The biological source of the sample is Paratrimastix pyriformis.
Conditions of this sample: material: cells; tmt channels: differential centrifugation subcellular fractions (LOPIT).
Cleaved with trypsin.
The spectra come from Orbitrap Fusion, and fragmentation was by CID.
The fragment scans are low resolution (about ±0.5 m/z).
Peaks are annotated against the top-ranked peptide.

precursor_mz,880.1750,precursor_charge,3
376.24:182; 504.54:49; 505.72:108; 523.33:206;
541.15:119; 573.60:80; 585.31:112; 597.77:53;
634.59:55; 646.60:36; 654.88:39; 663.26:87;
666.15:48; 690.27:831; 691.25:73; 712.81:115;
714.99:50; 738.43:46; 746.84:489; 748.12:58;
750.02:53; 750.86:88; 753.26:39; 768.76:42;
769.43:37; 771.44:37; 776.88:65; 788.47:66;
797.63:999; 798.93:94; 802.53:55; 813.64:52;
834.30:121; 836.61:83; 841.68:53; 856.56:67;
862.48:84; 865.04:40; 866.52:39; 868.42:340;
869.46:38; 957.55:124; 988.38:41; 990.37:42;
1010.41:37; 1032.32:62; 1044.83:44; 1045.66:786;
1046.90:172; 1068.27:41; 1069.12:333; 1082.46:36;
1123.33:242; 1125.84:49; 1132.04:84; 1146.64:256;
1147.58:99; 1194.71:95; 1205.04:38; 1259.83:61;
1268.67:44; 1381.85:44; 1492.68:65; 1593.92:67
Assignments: 376.24 y_1 +K[+229.1629], 663.26 y_4 +STV, 1045.66 y_8, 523.33 y_8(2+), 1146.64 y_9 +T, 1259.83 y_10 +I, 666.15 y_11(2+) +A, 769.43 b_5, 1010.41 b_8 +AVA, 505.72 b_8(2+), 1194.71 b_10 +AL, 654.88 b_11(2+) +N, 690.27 b_12(2+) +A, 746.84 b_13(2+) +I, 1593.92 b_14 +T, 797.63 b_14(2+), 1132.04 b_21(2+), 788.47 b_14-H2O(2+), 1123.33 b_21-H2O(2+), 1147.58 y_9 iso1
Best candidate: [+229.1629]-PALEEAVAALNAITPGDISTVK[+229.1629] [strong]
Chemical formula: C112[13C]8H202N26[15N]2O37
Share of listed intensity explained: 59%
Bond coverage: 9 of 21
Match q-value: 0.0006
Precursor neutral mass: 2637.503 Da